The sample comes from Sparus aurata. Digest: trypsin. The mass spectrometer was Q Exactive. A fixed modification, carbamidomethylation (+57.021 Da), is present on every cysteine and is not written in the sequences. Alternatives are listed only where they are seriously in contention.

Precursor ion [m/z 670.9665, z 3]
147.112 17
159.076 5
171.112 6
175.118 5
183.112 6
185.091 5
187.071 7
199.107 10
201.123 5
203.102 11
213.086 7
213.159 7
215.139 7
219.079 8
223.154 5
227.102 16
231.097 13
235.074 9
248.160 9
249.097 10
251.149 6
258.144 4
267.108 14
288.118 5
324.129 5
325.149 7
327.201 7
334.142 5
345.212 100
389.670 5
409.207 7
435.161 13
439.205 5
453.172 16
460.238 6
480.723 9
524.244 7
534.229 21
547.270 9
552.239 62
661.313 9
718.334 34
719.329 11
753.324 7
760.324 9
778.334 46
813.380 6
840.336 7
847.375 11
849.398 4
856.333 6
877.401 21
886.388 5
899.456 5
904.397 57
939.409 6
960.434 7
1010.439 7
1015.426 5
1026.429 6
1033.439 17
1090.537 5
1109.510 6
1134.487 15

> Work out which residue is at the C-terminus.
The residue is lysine (K).

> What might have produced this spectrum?
- EHGEVPEVTEGEGNSDPTK (0.99)

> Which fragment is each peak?
147.11 y1, 159.08 internal GE-28, 171.11 internal PT-28, 183.11 internal VT-18, 185.09 internal DP-28, 187.07 internal GE, 199.11 internal PT, 201.12 internal VT, 203.10 internal TE-28, 213.09 internal DP, 227.10 internal PE, 231.10 internal TE, 248.16 y2, 249.10 b2-18, 267.11 b2, 288.12 internal TEG, 324.13 b3, 325.15 b6^2+, 327.20 y3-18, 345.21 y3, 389.67 b7^2+, 435.16 b4-18, 439.21 b8^2+, 453.17 b4, 460.24 y4, 480.72 b9-18^2+, 524.24 a5, 534.23 b5-18, 547.27 y5, 552.24 b5, 661.31 y6, 718.33 y7, 760.32 b7-18, 778.33 b7, 847.38 y8, 877.40 b8, 886.39 y9-18, 904.40 y9, 960.43 b9-18, 1015.43 y10-18, 1033.44 y10, 1134.49 y11

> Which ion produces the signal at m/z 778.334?
That's b7 at m/z 778.334, in other words the first 7 residues (EHGEVPE), charge 1+.

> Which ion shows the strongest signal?
The peak at m/z 345.212 is the ion y3, which here means the last 3 residues (PTK), charge 1+.

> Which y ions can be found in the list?
y1, y2, y3, y4, y5, y6, y7, y8, y9, y10 and y11.

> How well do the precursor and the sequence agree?
By calculation the m/z is 670.9677, which means an error of -1.9 ppm.